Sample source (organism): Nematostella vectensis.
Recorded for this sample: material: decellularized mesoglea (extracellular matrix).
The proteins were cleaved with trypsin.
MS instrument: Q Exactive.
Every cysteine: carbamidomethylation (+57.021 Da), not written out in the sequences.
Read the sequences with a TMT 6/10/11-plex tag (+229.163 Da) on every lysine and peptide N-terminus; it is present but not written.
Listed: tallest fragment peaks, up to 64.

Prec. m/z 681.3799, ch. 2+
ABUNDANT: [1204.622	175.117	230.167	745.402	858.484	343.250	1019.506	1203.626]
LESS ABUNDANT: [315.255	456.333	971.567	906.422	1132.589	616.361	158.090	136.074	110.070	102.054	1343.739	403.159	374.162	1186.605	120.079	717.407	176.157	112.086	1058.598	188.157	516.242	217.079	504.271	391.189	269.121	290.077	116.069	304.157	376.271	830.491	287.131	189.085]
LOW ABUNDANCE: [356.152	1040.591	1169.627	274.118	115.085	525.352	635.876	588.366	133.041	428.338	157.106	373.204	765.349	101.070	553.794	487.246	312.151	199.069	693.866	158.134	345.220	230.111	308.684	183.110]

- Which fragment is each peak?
  102.054	imm. E
112.086	imm. R-17
133.041	imm. C(cam)
157.106	y1-18
158.090	y1-17
175.117	y1
189.085	internal SE-28
199.069	internal SE-18
217.079	internal SE
230.167	cleaved tag
274.118	internal LC
287.131	y2-17
290.077	internal CE
304.157	y2
315.255	a1
343.250	b1
374.162	y3-17
391.189	y3
403.159	internal LCE
428.338	a2
456.333	b2
487.246	y4-17
504.271	y4
516.242	internal LCEI
588.366	a3
616.361	b3
717.407	a4
745.402	b4
830.491	a5
858.484	b5
906.422	y7
971.567	b6
1019.506	y8
1040.591	b7-18
1058.598	b7
1169.627	b8-18

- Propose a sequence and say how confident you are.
  LLCEILSER (confidence 99%)

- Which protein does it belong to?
  Band 7 domain-containing protein (NEMVEDRAFT_v1g218685, A7SWR9), residues 133 to 141.

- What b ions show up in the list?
  b1, b2, b3, b4, b5, b6 and b7.

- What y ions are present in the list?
  y1, y2, y3, y4, y7 and y8.

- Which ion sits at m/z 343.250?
  That's b1 at m/z 343.250, in other words the first residue (L), charge 1+.